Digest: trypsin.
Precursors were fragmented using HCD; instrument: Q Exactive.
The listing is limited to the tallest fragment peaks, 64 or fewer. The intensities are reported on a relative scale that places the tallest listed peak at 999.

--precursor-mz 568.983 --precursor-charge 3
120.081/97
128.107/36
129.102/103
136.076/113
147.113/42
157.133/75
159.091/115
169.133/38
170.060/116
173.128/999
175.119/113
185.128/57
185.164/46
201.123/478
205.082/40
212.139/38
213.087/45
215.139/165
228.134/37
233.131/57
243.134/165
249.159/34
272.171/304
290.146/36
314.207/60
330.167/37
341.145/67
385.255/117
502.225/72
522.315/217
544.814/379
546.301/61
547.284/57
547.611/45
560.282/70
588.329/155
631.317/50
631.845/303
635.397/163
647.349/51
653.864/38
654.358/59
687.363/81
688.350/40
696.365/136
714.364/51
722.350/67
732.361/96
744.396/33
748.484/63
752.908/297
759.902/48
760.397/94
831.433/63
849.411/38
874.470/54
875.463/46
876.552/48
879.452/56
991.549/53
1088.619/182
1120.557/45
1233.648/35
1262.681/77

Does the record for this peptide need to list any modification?
None.

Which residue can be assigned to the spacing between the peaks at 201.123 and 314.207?
Gap 113.084: leucine or isoleucine (L/I), residue mass 113.084.

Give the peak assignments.
175.119 is y1 +R | 272.171 is y2 +P | 385.255 is y3 +I | 522.315 is y4 +H | 635.397 is y5 +I | 748.484 is y6 +I | 1088.619 is y9 +PDQ | 544.814 is y9++ | 588.329 is y10++ +S | 1262.681 is y11 +S | 631.845 is y11++ | 696.365 is y12++ +E | 752.908 is y13++ +L | 201.123 is b2 +TV | 314.207 is b3 +L | 714.364 is b7 | 687.363 is y12-H2O++ | 744.396 is y13-NH3++ | 173.128 is a2 | 213.087 is int PD | 215.139 is int LE-CO | 243.134 is int LE | 330.167 is int LES | 341.145 is int PDQ

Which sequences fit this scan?
TVLESSPDQIIHIPR, probability 99%